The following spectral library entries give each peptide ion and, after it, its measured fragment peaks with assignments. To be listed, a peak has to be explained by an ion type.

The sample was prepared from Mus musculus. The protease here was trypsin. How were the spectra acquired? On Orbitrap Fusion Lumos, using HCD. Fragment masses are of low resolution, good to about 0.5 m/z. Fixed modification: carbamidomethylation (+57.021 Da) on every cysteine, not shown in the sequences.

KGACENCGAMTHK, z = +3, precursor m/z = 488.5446
> 385.36; 650 [y3]
> 401.81; 382 [b7-H2O(2+)]
> 402.90; 858 [y7(2+)]
> 410.70; 572 [b7(2+)]
> 439.46; 332 [b8(2+)]
> 460.05; 468 [y8(2+)]
> 516.31; 368 [y4]
> 644.33; 999 [y6]
> 668.44; 530 [y12(2+)]
Chance of being right: 99%